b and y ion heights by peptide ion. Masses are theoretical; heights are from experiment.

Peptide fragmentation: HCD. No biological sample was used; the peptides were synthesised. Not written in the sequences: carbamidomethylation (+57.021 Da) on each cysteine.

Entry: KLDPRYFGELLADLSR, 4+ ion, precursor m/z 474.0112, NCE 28
[175.119 3] (y1)
[245.635 2] (y4++)
[262.151 12] (y2)
[281.153 5] (y5++)
[337.695 4] (y6++)
[357.213 17] (b3)
[375.235 23] (y3)
[489.264 3] (b8++)
[490.262 46] (y4)
[553.785 46] (b9++)
[561.299 70] (y5)
[610.327 100] (b10++)
[666.869 26] (b11++)
[674.383 8] (y6)
[702.388 3] (b12++)
[759.901 4] (b13++)
[1106.563 3] (b9)
[1219.647 1] (b10)

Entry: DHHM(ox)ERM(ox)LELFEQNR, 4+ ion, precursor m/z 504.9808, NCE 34
[175.119 46] (y1)
[209.114 2] (y3++)
[253.093 33] (b2)
[273.635 1] (y4++)
[289.162 18] (y2)
[323.794 6] (b7+++)
[347.169 7] (y5++)
[361.488 3] (b8+++)
[390.152 8] (b3)
[404.503 20] (b9+++)
[411.669 3] (b6++)
[417.220 65] (y3)
[485.187 12] (b7++)
[541.729 18] (b8++)
[546.263 79] (y4)
[606.250 100] (b9++)
[662.792 32] (b10++)
[666.230 1] (b5)
[693.331 28] (y5)
[736.326 2] (b11++)
[806.416 5] (y6)

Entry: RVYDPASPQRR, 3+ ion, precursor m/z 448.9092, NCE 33
[175.119 9] (y1)
[256.177 1] (b2)
[278.669 3] (y4++)
[322.185 3] (y5++)
[357.704 1] (y6++)
[406.230 100] (y7++)
[419.240 3] (b3)
[534.267 65] (b4)
[545.275 2] (y9++)
[556.331 4] (y4)
[594.810 5] (y10++)
[631.320 2] (b5)
[643.363 3] (y5)
[702.357 3] (b6)
[714.401 2] (y6)